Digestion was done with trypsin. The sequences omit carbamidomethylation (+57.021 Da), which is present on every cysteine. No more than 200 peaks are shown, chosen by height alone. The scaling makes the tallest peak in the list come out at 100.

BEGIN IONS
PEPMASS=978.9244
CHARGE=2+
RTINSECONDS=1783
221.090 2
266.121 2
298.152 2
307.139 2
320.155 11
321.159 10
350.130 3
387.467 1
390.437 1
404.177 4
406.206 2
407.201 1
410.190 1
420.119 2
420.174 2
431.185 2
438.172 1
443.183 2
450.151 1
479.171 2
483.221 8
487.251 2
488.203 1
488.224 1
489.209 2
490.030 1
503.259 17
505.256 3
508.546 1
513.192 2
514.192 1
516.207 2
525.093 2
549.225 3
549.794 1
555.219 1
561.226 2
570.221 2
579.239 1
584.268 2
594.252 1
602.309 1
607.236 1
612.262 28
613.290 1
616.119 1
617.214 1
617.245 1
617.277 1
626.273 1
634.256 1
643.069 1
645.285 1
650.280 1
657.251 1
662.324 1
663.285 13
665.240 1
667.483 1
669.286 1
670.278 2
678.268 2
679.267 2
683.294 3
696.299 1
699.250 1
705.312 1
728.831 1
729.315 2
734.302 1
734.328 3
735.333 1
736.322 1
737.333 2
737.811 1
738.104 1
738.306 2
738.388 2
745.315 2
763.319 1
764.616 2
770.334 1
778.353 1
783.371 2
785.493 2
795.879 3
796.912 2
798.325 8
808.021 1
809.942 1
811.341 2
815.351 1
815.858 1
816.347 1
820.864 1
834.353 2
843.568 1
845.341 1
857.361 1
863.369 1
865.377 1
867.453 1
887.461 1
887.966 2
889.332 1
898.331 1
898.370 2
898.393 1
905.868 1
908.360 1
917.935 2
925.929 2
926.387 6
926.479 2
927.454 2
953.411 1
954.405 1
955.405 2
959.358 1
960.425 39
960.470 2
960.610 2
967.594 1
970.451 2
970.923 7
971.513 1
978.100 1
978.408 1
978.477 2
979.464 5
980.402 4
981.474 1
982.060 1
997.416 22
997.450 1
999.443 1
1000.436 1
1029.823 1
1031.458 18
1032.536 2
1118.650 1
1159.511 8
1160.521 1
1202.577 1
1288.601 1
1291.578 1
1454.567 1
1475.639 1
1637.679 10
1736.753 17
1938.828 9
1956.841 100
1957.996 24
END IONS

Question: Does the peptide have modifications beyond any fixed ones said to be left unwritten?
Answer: No reportable modification.

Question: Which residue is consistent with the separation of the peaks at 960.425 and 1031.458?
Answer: Delta = 71.033; match: alanine (A) (residue mass 71.037).

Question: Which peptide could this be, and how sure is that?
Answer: GYVYEGEQAPEACPVCK
Probability: 99%

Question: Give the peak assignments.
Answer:
1956.841: precursor
960.425: y8
612.262: b5
997.416: b9
1031.458: y9
503.259: y4
1736.753: y15
663.285: y5
320.155: b3
1637.679: y14
798.325: b7
1159.511: y10
483.221: b4
926.387: b8
734.328: y6
350.130: internal YEG
221.090: b2
406.206: y3
584.268: a5
479.171: internal YEGE
307.139: y2
738.306: y13++ isotope
669.286: b6
863.369: y7
1454.567: b13
594.252: b5-H2O
737.811: y13++
908.360: b8-H2O
1160.521: y10 isotope
735.333: y6 isotope
555.219: internal PEACP
770.334: a7

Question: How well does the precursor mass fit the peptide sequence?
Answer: Theory gives m/z 978.9270; the error is then -2.6 ppm.

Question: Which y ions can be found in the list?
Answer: y2, y3, y4, y5, y6, y7, y8, y9, y10, y13, y14 and y15.

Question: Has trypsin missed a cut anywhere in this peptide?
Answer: Missed sites: 0.